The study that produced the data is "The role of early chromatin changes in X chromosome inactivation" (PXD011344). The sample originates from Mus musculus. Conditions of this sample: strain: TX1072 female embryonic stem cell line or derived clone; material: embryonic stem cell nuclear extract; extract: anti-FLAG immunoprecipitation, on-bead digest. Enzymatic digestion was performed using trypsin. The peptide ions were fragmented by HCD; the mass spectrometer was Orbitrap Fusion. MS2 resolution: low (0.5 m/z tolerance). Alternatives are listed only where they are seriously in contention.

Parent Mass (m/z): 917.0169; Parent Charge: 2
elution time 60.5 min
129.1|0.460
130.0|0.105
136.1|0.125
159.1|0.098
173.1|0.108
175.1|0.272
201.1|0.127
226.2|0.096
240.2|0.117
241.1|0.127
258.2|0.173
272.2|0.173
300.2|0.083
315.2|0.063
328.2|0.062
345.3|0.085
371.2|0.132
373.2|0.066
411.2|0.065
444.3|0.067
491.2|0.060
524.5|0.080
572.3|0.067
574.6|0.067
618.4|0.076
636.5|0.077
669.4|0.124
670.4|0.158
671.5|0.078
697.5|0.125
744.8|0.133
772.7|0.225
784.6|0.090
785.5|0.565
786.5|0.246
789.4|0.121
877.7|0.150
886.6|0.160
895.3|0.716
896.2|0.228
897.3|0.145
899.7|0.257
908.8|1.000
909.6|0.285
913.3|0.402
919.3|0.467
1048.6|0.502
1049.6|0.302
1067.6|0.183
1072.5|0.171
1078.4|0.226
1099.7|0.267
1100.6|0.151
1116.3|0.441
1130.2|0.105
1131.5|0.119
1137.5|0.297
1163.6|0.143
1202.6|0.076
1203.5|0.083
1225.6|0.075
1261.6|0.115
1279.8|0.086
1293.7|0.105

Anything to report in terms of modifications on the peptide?
None.

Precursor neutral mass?
First m/z − 1.00728, then × 2: 1832.019 Da.

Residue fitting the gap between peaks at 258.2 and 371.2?
The residue matching the gap of 113.0 is leucine or isoleucine (L/I), residue mass 113.1.

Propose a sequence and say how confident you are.
TRLGLEDFESLKVIGR
Confidence: confident

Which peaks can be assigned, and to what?
  175.1 y1 +R
  345.3 y3 +IG
  444.3 y4 +V
  572.3 y5 +K
  772.7 y7 +SL
  1048.6 y9 +FE
  1163.6 y10 +D
  258.2 b2 +TR
  371.2 b3 +L
  670.4 b6 +GLE
  785.5 b7 +D
  1261.6 b11
  328.2 y3-NH3
  240.2 b2-H2O
  241.1 b2-NH3
  411.2 b4-NH3
  1131.5 b10-NH3
  671.5 b6+i
  786.5 b7+i
  1049.6 y9+i